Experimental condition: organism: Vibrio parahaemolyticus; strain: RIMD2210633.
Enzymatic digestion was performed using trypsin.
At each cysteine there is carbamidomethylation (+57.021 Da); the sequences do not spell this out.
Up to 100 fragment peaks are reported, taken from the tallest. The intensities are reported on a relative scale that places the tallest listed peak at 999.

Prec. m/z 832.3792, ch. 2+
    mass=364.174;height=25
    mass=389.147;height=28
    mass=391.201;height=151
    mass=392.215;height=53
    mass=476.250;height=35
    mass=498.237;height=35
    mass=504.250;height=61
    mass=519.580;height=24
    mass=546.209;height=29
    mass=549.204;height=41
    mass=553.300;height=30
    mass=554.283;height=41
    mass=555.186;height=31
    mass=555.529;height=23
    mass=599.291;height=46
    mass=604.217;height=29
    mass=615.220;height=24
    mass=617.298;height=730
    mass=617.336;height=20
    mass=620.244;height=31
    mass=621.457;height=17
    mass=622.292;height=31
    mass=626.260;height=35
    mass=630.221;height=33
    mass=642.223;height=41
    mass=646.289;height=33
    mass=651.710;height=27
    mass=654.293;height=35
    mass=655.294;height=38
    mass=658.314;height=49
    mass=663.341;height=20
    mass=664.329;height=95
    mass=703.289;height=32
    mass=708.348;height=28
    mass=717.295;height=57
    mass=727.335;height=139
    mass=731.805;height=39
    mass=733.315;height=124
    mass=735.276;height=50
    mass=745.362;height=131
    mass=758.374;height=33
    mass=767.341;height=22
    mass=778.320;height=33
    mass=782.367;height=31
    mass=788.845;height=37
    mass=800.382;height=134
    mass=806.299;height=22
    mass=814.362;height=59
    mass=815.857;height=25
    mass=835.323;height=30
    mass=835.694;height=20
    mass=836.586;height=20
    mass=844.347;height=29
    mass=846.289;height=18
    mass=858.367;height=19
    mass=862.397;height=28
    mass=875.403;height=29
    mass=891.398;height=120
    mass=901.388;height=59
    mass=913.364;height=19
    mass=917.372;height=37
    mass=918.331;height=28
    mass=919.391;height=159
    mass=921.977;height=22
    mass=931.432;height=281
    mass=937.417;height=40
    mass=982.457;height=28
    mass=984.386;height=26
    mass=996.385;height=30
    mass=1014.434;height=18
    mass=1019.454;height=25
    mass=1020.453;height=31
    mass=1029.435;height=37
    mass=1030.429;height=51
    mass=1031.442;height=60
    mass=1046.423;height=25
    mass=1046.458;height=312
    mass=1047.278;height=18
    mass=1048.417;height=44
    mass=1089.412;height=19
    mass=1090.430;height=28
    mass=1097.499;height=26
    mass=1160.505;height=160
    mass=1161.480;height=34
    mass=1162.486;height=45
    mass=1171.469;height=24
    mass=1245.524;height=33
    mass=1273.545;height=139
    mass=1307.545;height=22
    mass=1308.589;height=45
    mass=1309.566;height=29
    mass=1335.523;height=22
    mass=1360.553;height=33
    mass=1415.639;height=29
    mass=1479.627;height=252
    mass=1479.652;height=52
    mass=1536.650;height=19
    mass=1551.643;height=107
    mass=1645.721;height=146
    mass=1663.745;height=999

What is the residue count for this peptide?
14 amino acid residues.

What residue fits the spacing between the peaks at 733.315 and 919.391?
Spacing 186.076 -> tryptophan (W), residue mass 186.079.

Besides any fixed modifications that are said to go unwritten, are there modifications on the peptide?
Yes, record oxidation on M13.

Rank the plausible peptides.
IAGDFNDWQPEPM[+15.9949]K
Conf.: 99%

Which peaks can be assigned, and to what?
[(391.201, "y3"), (476.250, "a5"), (504.250, "b5"), (553.300, "y5-64"), (599.291, "y5-18"), (617.298, "y5"), (622.292, "y10-64(2+)"), (654.293, "y10(2+)"), (703.289, "y11-17(2+)"), (727.335, "y6-18"), (731.805, "y12-17(2+)"), (733.315, "b7"), (745.362, "y6"), (891.398, "a8"), (901.388, "b8-18"), (919.391, "b8"), (931.432, "y7"), (982.457, "y8-64"), (1029.435, "b9-18"), (1030.429, "b9-17"), (1046.458, "y8"), (1160.505, "y9"), (1273.545, "b11"), (1479.627, "y12"), (1663.745, "prec")]